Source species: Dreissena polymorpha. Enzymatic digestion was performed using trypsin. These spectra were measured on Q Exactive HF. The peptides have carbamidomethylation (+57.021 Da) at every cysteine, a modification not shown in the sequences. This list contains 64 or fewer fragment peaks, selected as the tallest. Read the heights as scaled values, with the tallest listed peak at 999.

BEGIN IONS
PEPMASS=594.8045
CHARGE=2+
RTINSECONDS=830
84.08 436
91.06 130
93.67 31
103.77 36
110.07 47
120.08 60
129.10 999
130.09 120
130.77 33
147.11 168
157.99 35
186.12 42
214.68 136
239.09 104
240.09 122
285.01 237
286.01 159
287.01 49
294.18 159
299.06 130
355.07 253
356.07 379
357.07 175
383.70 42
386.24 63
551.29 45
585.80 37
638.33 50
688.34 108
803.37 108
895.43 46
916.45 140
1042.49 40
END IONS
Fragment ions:
K-NH3 immonium: 84.08
H immonium: 110.07
F immonium: 120.08
y1-H2O: 129.10
y1-NH3: 130.09
y1: 147.11
y2: 294.18
b7++: 383.70
b4: 386.24
y4: 551.29
precursor-H2O++: 585.80
b6: 638.33
y5: 688.34
y6: 803.37
b8: 895.43
y7: 916.45
b9: 1042.49
Sequence: SGKLDHQEFK, 0.99
Modified residues: none | Elemental formula: C52H81N15O17 | Share of listed intensity explained: 57% | Cleavages seen: 7 of 9 | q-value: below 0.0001 | Protein's organism: Dreissena polymorpha | Neutral mass: 1187.594 Da